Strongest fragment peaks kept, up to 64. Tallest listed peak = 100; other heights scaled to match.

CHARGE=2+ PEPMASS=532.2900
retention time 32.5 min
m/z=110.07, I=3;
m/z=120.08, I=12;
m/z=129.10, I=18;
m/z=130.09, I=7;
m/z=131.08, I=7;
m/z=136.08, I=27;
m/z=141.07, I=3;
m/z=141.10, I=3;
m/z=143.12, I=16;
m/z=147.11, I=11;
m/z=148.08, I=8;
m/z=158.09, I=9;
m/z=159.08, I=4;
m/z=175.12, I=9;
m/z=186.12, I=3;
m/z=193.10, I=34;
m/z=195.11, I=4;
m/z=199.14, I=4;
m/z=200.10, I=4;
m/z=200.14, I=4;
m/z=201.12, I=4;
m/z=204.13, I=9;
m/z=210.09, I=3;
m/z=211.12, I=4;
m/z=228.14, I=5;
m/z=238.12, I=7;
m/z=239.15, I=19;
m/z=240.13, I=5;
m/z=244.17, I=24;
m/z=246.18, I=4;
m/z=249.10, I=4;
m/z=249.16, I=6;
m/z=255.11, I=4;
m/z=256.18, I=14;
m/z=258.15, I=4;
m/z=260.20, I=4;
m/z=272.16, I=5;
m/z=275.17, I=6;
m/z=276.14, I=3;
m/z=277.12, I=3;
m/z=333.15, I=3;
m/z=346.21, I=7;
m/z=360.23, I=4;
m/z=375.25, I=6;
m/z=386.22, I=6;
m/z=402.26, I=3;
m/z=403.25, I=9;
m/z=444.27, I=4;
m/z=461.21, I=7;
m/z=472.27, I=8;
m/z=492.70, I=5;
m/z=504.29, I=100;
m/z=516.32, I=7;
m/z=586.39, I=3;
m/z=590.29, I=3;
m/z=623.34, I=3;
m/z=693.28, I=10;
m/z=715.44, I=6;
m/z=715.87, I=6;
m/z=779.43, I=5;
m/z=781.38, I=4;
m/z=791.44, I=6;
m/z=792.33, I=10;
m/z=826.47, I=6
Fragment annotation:
mz,ion
129.10,y1-H2O
130.09,y1-NH3
136.08,imm. Y
147.11,y1
193.10,a1
246.18,y2
360.23,y3
586.39,y5
715.44,y6
826.47,y7-NH3
Best match: [Carbamidomethyl]-YQELLNVK
ID confidence: 75%
Runners-up: nothing close
Measured neutral mass: 1062.565 Da

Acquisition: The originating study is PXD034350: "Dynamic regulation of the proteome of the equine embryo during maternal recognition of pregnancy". The sample material stems from Equus caballus. Digest: trypsin. Mass spectrometer: Q Exactive HF. Fragmentation method: HCD.